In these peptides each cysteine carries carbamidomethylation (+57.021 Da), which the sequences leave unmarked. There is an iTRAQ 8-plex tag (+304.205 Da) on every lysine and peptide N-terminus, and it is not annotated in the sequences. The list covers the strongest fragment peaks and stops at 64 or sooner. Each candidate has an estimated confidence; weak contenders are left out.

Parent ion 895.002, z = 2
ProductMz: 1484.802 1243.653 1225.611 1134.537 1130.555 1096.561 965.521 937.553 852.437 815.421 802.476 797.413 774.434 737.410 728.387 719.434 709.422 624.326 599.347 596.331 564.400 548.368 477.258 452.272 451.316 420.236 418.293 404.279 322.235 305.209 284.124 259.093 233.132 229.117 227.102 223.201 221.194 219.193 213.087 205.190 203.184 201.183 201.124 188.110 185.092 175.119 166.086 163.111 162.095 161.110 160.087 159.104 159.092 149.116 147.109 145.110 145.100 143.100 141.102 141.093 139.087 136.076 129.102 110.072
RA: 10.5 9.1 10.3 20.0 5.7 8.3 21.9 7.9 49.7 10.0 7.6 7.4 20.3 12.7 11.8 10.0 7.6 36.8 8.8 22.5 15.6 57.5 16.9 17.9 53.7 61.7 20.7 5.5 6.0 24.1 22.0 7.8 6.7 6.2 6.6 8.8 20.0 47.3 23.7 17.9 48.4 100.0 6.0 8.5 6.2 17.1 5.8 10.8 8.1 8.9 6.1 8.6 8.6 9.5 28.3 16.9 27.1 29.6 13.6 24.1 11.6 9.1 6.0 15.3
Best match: DGFIDLMELK
P(correct): 99%
Modified residues: only the fixed ones; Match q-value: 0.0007; Residues whose order the peaks leave open: none
Peak identities: 451.32: y1, 564.40: y2, 420.24: b1, 477.26: b2, 624.33: b3, 737.41: b4, 852.44: b5, 965.52: b6, 1096.56: b7, 1225.61: b8, 596.33: a3, 305.21: tag ion

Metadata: Taxon: Homo sapiens. Recorded for this sample: material: uterosacral ligament connective tissue. The peptides result from digestion with trypsin. The data come from Q Exactive.